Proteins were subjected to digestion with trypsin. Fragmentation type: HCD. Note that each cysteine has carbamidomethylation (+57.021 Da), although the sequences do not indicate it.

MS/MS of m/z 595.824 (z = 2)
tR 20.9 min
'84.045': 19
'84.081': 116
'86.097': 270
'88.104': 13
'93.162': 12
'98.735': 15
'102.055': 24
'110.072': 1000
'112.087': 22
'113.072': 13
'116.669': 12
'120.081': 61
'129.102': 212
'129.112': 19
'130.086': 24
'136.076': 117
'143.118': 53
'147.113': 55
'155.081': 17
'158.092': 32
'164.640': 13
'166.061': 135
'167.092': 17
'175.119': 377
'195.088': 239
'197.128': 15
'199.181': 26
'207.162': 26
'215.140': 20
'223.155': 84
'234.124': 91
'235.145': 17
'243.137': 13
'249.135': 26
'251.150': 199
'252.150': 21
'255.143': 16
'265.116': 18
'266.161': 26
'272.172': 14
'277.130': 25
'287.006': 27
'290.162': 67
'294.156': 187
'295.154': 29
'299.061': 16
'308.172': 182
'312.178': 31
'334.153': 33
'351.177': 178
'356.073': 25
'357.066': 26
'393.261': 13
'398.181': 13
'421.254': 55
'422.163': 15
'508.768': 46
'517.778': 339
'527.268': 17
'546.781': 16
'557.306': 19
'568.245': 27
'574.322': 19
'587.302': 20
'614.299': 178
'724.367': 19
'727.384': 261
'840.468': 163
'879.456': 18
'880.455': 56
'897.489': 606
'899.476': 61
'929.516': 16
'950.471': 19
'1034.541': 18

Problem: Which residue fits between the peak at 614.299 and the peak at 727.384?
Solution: It works out to 113.085, which fits leucine or isoleucine (L/I) (residue mass 113.084).

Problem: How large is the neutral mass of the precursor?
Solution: Neutral mass = 2 × (m/z − 1.00728) = 1189.633 Da.

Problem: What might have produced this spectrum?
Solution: (+43.01)-IHGILSNTHR, probability 0.99

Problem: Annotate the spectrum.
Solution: Imm-L/I 86.097 | Imm-H 110.072 | Imm-R-NH3 112.087 | a1 129.102 | Imm-R 129.112 | y1-NH3 158.092 | int(HG-CO) 167.092 | y1 175.119 | int(HG) 195.088 | a2 266.161 | b2 294.156 | y2-NH3 295.154 | int(HGI) 308.172 | y2 312.178 | b3 351.177 | int(HGIL) 421.254 | b9 2+ 508.768 | y9 2+ 517.778 | y4 527.268 | y5 614.299 | y6 727.384 | y7 840.468 | y8-NH3 880.455 | y8 897.489 | y9 1034.541